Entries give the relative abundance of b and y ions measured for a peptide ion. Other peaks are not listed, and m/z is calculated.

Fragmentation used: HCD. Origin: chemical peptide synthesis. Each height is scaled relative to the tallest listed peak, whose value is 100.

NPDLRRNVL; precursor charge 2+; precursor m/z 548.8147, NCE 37
<pre>
132.102 Th / 10 [y1]
212.103 Th / 5 [b2]
231.170 Th / 3 [y2]
327.130 Th / 1 [b3]
329.211 Th / 32 [y5^2]
376.712 Th / 7 [b6^2]
385.753 Th / 100 [y6^2]
433.733 Th / 10 [b7^2]
443.267 Th / 12 [y7^2]
483.267 Th / 18 [b8^2]
491.793 Th / 14 [y8^2]
501.314 Th / 8 [y4]
596.315 Th / 2 [b5]
657.415 Th / 3 [y5]
770.500 Th / 3 [y6]
885.526 Th / 5 [y7]
</pre>

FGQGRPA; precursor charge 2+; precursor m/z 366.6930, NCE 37
<pre>
187.108 Th / 68 [y2]
205.097 Th / 12 [b2]
343.209 Th / 6 [y3]
400.230 Th / 46 [y4]
528.289 Th / 23 [y5]
585.310 Th / 100 [y6]
</pre>

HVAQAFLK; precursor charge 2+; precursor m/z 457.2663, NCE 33
<pre>
147.113 Th / 100 [y1]
237.135 Th / 65 [b2]
260.197 Th / 25 [y2]
308.172 Th / 9 [b3]
327.672 Th / 8 [b6^2]
436.230 Th / 20 [b4]
478.302 Th / 12 [y4]
507.267 Th / 63 [b5]
654.336 Th / 49 [b6]
677.398 Th / 69 [y6]
767.420 Th / 9 [b7]
776.466 Th / 28 [y7]
</pre>

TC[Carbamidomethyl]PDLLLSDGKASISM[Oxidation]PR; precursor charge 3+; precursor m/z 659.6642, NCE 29
<pre>
175.119 Th / 1 [y1]
262.086 Th / 32 [b2]
272.172 Th / 2 [y2]
419.207 Th / 1 [y3]
481.758 Th / 3 [y9^2]
506.239 Th / 3 [y4]
539.271 Th / 1 [y10^2]
582.788 Th / 4 [y11^2]
587.249 Th / 1 [b5]
619.323 Th / 2 [y5]
639.330 Th / 8 [y12^2]
695.872 Th / 7 [y13^2]
700.333 Th / 1 [b6]
706.355 Th / 5 [y6]
736.377 Th / 1 [b14^2]
752.414 Th / 7 [y14^2]
777.392 Th / 6 [y7]
809.927 Th / 4 [y15^2]
813.417 Th / 1 [b7]
858.453 Th / 100 [y16^2]
905.487 Th / 1 [y8]
938.469 Th / 1 [y17^2]
962.509 Th / 5 [y9]
1077.536 Th / 2 [y10]
1164.568 Th / 7 [y11]
1277.652 Th / 3 [y12]
1390.736 Th / 1 [y13]
</pre>

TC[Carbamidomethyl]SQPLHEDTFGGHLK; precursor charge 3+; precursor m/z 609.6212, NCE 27
<pre>
147.113 Th / 2 [y1]
260.197 Th / 3 [y2]
262.086 Th / 25 [b2]
329.687 Th / 1 [y6^2]
349.118 Th / 2 [b3]
397.256 Th / 1 [y3]
412.690 Th / 2 [b7^2]
477.176 Th / 2 [b4]
502.246 Th / 1 [y9^2]
511.299 Th / 5 [y5]
534.724 Th / 1 [b9^2]
570.775 Th / 14 [y10^2]
627.317 Th / 2 [y11^2]
658.367 Th / 3 [y6]
658.782 Th / 1 [b11^2]
675.844 Th / 67 [y12^2]
687.313 Th / 1 [b6]
739.873 Th / 3 [y13^2]
759.415 Th / 4 [y7]
783.389 Th / 100 [y14^2]
863.404 Th / 16 [y15^2]
874.442 Th / 5 [y8]
1003.484 Th / 7 [y9]
1140.543 Th / 5 [y10]
1253.627 Th / 1 [y11]
1350.680 Th / 5 [y12]
</pre>

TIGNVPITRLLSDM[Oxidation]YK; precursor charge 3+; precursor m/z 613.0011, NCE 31
<pre>
147.113 Th / 9 [y1]
215.139 Th / 20 [b2]
272.160 Th / 2 [b3]
310.176 Th / 6 [y2]
386.203 Th / 4 [b4]
457.212 Th / 8 [y3]
485.272 Th / 3 [b5]
521.273 Th / 1 [y8^2]
571.797 Th / 2 [y9^2]
572.238 Th / 1 [y4]
628.339 Th / 1 [y10^2]
659.271 Th / 4 [y5]
676.866 Th / 60 [y11^2]
726.400 Th / 8 [y12^2]
772.355 Th / 1 [y6]
783.421 Th / 6 [y13^2]
811.932 Th / 100 [y14^2]
868.474 Th / 3 [y15^2]
885.439 Th / 1 [y7]
1041.540 Th / 1 [y8]
1142.587 Th / 2 [y9]
1255.672 Th / 1 [y10]
1352.724 Th / 6 [y11]
</pre>

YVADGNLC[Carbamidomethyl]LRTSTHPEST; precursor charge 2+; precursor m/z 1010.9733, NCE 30
<pre>
263.139 Th / 21 [b2]
433.193 Th / 100 [y4]
758.332 Th / 7 [y7]
786.875 Th / 23 [y14^2]
794.880 Th / 21 [b14^2]
844.389 Th / 5 [y15^2]
879.907 Th / 9 [y16^2]
907.928 Th / 21 [b16^2]
929.442 Th / 8 [y17^2]
951.444 Th / 7 [b17^2]
1015.480 Th / 7 [y9]
1128.564 Th / 7 [y10]
1162.567 Th / 6 [b10]
1288.595 Th / 17 [y11]
1350.647 Th / 6 [b12]
1401.679 Th / 7 [y12]
1451.695 Th / 21 [b13]
1572.744 Th / 8 [y14]
1588.754 Th / 66 [b14]
1687.770 Th / 5 [y15]
1758.807 Th / 10 [y16]
</pre>